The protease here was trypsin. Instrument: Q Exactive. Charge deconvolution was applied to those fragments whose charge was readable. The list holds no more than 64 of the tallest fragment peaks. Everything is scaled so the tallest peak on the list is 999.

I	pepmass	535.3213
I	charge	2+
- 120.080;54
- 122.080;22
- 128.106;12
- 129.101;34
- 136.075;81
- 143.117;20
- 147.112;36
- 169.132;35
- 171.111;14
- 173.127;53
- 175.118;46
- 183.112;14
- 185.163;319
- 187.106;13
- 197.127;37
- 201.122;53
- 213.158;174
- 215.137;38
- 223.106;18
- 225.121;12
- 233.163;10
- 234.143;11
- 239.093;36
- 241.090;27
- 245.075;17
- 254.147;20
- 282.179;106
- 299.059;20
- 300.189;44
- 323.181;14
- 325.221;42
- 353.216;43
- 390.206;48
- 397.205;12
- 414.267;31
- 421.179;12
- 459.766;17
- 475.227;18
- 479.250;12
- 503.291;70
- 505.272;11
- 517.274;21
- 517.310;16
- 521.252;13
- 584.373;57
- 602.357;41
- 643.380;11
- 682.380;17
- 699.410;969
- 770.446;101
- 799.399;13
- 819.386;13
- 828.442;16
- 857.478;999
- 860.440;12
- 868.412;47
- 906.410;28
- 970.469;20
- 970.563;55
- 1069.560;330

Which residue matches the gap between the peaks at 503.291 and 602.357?
The peaks are 99.066 apart, matching valine (V) with residue mass 99.068.

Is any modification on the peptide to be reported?
No, none to report.

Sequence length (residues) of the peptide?
The peptide has 10 residues.

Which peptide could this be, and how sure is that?
VLSAPVLSQR [near certain]

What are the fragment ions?
857.478 -> y8; 699.410 -> y6; 185.163 -> a2; 213.158 -> b2; 282.179 -> b3-H2O; 770.446 -> y7; 503.291 -> y4; 970.563 -> y9; 173.127 -> int. LS-CO; 201.122 -> int. LS; 390.206 -> y3; 175.118 -> y1; 300.189 -> b3; 353.216 -> b4-H2O; 602.357 -> y5; 197.127 -> int. PV; 169.132 -> int. PV-CO; 682.380 -> y6-NH3; 183.112 -> int. LS-H2O